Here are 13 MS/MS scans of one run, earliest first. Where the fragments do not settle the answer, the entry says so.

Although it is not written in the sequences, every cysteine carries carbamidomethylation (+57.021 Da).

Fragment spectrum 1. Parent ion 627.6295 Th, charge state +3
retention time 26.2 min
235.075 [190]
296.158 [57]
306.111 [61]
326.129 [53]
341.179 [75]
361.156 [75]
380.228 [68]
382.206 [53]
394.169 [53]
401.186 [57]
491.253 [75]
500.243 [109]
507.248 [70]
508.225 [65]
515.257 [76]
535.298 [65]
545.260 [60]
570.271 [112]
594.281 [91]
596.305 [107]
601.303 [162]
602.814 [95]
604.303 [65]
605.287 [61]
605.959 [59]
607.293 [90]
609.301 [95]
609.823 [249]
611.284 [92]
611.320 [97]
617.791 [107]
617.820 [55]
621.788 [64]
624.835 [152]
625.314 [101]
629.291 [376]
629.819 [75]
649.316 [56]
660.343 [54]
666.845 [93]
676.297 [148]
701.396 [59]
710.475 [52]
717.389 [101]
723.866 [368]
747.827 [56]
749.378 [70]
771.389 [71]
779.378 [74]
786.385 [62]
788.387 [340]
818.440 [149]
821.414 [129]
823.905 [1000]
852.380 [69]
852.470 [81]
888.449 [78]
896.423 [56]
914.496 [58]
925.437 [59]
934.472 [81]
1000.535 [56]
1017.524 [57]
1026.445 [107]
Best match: SM(+15.99)AENQNRPPSTMFVR
Estimated confidence: high, 90%
Other candidates: nothing close
Interpreted peaks:
b2: 235.075
b3: 306.111
y10^2: 602.814
y11^2: 666.845
y12^2: 723.866
y13-18^2: 779.378
y13^2: 788.387
y14^2: 823.905
y8: 934.472
b9-18: 1026.445

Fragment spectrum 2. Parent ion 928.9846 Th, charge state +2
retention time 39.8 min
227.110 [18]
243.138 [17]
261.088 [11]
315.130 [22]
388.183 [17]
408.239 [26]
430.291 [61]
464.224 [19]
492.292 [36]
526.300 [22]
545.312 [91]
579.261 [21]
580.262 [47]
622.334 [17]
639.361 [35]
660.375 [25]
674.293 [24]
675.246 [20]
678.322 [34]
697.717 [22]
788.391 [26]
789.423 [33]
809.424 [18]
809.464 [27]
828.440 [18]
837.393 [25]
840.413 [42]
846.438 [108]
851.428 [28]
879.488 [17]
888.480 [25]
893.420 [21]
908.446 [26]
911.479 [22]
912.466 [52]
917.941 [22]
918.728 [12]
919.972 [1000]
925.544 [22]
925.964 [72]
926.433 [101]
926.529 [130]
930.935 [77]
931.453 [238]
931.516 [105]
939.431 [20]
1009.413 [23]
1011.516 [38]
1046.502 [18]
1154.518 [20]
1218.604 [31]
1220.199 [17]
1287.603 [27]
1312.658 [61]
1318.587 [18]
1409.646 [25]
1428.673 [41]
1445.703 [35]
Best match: QLLHFAVSDVSDDVRR
Estimated confidence: high, 90%
Other candidates: nothing close
Interpreted peaks:
y3: 430.291
b4: 492.292
y4: 545.312
b5-17: 622.334
b5: 639.361
b7: 809.464
y7-18: 828.440
y7: 846.438
prec-18^2: 919.972
b9: 1011.516
y11: 1218.604
b12: 1312.658
b13-18: 1409.646

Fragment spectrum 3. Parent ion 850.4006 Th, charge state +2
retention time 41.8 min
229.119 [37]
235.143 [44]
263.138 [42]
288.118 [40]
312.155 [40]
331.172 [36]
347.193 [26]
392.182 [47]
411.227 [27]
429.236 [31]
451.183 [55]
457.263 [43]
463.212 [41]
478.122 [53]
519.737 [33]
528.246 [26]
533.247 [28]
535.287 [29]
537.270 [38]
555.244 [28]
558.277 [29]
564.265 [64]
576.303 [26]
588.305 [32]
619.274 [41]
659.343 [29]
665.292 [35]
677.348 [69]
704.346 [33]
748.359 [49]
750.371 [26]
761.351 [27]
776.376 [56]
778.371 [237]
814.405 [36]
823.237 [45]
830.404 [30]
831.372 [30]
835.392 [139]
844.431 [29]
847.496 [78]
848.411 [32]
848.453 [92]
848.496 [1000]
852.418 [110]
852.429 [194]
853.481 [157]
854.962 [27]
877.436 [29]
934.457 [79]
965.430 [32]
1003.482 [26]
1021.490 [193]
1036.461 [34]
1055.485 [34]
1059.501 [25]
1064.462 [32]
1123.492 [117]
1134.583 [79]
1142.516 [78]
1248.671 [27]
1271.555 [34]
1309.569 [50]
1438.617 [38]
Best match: ETVVESSSMNVGEFGK
Estimated confidence: high, 90%
Other candidates: nothing close
Interpreted peaks:
b3-18: 312.155
b4-18: 411.227
b4: 429.236
y10-17^2: 519.737
y10^2: 528.246
y5: 537.270
b5: 558.277
y7: 750.371
a10: 1036.461
y10: 1055.485
b10: 1064.462
y11: 1142.516
y12: 1271.555
Likely interfering peptide: TGEYLLSVSQDQTTR (2+, m/z 849.42): b3 288.118, b4 451.183, b5 564.265, b6 677.348, y6 748.359, y7 835.392, y8 934.457, y9 1021.490, y10 1134.583

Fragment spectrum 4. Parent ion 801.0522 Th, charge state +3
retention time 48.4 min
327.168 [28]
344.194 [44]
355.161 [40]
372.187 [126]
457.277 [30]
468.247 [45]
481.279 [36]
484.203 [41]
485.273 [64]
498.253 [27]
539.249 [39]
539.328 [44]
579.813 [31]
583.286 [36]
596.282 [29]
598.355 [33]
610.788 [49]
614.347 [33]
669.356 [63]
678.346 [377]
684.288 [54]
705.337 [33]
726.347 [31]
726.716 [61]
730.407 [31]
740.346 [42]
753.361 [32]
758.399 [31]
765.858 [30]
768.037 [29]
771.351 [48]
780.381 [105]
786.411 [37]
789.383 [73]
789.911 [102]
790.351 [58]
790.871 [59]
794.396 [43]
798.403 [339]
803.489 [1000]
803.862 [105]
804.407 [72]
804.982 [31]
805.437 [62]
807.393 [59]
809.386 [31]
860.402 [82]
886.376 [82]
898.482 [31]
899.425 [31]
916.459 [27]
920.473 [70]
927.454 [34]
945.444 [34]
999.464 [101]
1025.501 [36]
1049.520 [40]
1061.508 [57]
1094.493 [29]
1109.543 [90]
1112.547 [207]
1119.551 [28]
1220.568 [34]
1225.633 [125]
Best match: QEQLGLEPEQEAELEPSSLM(+15.99)K
Estimated confidence: high, 90%
Other candidates: nothing close
Interpreted peaks:
internal PEQ: 355.161
internal EPEQ: 484.203
b5-17: 539.249
y6-64: 614.347
b6: 669.356
y6: 678.346
internal PEQEAE: 684.288
b7-18: 780.381
y7-18: 789.383
b7: 798.403
y7: 807.393
y8: 920.473
y9: 1049.520

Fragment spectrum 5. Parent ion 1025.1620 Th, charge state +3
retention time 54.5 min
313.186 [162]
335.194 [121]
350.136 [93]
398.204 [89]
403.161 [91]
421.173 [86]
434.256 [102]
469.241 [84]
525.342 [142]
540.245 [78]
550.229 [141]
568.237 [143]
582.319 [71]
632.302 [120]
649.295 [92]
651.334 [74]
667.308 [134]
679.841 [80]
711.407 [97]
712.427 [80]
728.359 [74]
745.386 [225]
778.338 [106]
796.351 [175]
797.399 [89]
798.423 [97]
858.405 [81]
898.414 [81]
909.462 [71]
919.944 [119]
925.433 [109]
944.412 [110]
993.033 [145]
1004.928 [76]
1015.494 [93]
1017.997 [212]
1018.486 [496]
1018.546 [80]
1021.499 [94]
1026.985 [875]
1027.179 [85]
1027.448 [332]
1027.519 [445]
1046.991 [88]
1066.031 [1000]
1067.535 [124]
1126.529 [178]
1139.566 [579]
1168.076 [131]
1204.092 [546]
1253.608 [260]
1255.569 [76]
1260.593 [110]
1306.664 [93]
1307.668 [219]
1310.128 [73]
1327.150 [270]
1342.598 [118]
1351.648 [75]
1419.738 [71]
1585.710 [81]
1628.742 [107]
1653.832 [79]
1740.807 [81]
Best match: EYGAFVEFPGGQQGLLHMSELSHEPVSK
Estimated confidence: low, 60%
Other candidates: nothing close
Interpreted peaks:
b3: 350.136
b4-18: 403.161
b4: 421.173
a5: 540.245
b5-18: 550.229
b5: 568.237
b6-18: 649.295
b6: 667.308
b7-18: 778.338
b7: 796.351
y20^2: 1066.031
y21^2: 1139.566
y22^2: 1204.092
y23^2: 1253.608
y24^2: 1327.150

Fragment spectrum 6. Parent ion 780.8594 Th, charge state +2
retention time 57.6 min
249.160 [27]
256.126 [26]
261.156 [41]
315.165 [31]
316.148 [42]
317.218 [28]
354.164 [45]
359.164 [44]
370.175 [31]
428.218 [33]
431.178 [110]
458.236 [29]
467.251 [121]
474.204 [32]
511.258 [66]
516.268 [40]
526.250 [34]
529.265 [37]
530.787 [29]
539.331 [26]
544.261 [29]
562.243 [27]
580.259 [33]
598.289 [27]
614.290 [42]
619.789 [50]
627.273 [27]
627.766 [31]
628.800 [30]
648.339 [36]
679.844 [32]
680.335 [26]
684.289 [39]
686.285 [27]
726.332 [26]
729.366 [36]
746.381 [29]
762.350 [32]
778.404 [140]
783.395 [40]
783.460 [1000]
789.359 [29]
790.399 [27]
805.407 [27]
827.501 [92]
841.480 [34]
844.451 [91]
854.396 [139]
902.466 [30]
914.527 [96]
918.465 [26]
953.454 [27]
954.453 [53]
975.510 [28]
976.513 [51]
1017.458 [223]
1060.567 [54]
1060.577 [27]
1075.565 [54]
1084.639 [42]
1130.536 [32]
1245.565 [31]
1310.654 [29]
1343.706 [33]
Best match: SVEDIYGLM(+15.99)CMVK
Estimated confidence: low, 50%
Other candidates: SVEDIYGLMCM(+15.99)VK (very low, 35%)
Interpreted peaks, assuming the first:
b3: 316.148
b4: 431.178
a5: 516.268
b5-18: 526.250
b5: 544.261
y10-18^2: 614.290
y5: 684.289
y7-64: 790.399
y7: 854.396
y8-64: 953.454
y8: 1017.458
y9: 1130.536
y10: 1245.565

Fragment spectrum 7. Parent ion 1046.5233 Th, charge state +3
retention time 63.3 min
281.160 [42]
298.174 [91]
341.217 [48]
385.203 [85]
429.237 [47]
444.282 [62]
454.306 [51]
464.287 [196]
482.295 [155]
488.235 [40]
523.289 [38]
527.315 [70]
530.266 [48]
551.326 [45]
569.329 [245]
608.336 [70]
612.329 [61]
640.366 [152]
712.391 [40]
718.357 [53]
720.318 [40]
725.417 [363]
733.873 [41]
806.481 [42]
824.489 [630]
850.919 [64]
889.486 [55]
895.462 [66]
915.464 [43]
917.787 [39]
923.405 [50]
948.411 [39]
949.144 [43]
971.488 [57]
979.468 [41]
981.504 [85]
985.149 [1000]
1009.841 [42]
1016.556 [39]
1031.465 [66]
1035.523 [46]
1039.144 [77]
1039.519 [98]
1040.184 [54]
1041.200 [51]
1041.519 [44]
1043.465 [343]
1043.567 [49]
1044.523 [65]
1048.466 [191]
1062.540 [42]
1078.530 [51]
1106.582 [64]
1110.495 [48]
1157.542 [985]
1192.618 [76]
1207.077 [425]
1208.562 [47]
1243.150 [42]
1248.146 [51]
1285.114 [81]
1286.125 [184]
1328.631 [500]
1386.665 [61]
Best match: IAPSISGVVPASNDDDSMESMGIHGLLSPLK
Estimated confidence: low, 60%
Other candidates: nothing close
Interpreted peaks:
internal PSI: 298.174
y4: 444.282
b5-18: 464.287
b5: 482.295
b6-18: 551.326
b6: 569.329
b7-18: 608.336
b8: 725.417
b9-18: 806.481
b9: 824.489
y29^3: 985.149
y22^2: 1157.542
y23^2: 1207.077
y25^2: 1285.114
y26^2: 1328.631

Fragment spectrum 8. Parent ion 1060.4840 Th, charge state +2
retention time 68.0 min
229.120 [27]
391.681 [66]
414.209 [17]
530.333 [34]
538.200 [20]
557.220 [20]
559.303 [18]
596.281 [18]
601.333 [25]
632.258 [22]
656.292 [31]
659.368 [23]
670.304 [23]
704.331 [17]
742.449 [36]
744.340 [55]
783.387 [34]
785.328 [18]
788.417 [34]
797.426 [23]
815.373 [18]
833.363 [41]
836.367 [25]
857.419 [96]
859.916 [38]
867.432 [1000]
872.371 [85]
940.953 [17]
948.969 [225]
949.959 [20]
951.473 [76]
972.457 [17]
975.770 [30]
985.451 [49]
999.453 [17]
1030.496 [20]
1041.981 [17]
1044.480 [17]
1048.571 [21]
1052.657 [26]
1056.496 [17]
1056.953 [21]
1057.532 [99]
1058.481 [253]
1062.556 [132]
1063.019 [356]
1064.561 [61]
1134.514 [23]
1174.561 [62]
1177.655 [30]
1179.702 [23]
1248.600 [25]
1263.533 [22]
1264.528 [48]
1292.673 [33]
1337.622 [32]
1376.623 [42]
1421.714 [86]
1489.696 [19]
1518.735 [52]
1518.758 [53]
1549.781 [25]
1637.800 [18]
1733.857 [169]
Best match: DIADSELLDYISESSTM(+15.99)SK
Estimated confidence: high, 90%
Other candidates: nothing close
Interpreted peaks:
b2: 229.120
y6: 656.292
b7: 744.340
y7: 785.328
b8: 857.419
y8: 872.371
b9: 972.457
y9: 985.451
b11: 1248.600
y11: 1263.533
y12: 1376.623
y13: 1489.696

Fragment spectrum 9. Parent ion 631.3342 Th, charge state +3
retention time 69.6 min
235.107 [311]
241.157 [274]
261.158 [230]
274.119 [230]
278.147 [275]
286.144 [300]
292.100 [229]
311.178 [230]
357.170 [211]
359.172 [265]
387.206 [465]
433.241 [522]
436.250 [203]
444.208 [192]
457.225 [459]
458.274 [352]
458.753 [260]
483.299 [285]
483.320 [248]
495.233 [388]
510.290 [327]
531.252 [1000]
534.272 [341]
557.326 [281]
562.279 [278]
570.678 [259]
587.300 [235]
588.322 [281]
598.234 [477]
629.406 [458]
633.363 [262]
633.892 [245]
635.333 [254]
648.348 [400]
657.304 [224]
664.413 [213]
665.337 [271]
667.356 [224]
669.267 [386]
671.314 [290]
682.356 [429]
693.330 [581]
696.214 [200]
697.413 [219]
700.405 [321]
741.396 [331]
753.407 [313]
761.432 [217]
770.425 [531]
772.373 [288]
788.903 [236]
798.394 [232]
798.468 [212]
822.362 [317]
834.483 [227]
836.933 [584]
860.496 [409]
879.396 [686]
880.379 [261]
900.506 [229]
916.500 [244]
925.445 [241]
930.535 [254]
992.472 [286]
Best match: SLLICLVTLGEMESAQK
Estimated confidence: high, 90%
Other candidates: nothing close
Interpreted peaks:
y4: 433.241
y5: 562.279
y6: 693.330
b6: 700.405
y7: 822.362
y8: 879.396
b8: 900.506
y9: 992.472

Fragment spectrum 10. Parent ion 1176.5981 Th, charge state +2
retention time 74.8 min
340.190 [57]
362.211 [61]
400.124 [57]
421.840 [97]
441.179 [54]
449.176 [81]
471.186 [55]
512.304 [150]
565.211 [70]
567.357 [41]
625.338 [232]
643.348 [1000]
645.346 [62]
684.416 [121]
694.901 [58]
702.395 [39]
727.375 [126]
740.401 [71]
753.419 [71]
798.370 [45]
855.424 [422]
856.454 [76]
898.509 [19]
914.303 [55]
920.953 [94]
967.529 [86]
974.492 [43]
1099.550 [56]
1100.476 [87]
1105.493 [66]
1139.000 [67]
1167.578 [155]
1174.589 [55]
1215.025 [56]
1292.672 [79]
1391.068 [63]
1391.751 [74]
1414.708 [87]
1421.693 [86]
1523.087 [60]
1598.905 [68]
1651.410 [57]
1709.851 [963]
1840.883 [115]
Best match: TPSLLMPPTPIMCGGDWPLLR
Estimated confidence: high, 90%
Other candidates: nothing close
Interpreted peaks:
b5: 512.304
b6-18: 625.338
b6: 643.348
y5: 684.416
b7: 740.401
y15^2: 855.424
y7: 856.454
y16^2: 920.953
prec-18^2: 1167.578
y12: 1414.708
b13-18: 1421.693
y15: 1709.851
y16: 1840.883

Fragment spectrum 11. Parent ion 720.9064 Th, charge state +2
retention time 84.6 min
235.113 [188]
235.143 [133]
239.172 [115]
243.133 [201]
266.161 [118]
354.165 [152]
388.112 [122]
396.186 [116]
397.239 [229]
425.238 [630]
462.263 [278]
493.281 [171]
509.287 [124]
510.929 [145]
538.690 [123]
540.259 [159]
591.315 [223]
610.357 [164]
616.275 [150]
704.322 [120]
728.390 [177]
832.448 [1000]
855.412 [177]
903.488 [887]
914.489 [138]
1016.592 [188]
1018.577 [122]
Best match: (-17.03)-QSILLALQELSSR
Estimated confidence: high, 90%
Other candidates: nothing close
Interpreted peaks:
internal EL: 243.133
b4: 425.238
y4: 462.263
y5: 591.315
y7: 832.448
y8: 903.488
y9: 1016.592

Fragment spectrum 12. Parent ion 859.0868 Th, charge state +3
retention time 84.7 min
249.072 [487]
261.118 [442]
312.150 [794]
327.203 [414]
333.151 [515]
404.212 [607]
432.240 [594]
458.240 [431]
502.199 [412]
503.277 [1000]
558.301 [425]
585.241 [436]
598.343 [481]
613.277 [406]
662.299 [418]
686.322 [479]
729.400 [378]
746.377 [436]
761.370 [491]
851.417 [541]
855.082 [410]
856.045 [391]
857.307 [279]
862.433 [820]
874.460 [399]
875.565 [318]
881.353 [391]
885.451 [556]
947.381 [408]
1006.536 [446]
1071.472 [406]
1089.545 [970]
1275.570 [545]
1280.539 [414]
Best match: DMNIQDTEIVDLVSQIEEVEQK
Estimated confidence: high, 90%
Other candidates: nothing close
Interpreted peaks:
y3: 404.212
y4: 503.277
b5-17: 585.241
y6: 761.370
y7: 874.460
b8: 947.381
y9: 1089.545

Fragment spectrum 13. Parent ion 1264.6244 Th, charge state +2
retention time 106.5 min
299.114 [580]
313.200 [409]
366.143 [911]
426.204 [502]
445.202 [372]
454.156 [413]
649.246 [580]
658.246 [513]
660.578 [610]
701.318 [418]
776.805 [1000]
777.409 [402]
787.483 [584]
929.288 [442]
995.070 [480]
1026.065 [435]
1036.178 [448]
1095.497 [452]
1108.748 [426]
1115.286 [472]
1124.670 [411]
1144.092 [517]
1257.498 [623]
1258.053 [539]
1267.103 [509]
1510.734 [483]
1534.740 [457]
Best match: NEEEFQGFLNEFASVVWTLLR
Estimated confidence: low, 60%
Other candidates: nothing close
Interpreted peaks:
b5: 649.246
y6: 787.483

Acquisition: Species sampled: Arabidopsis thaliana. Experimental condition: extract: IgG bead affinity purification, in-gel tryptic digest. For digestion, trypsin was used. Spectra were acquired on maXis.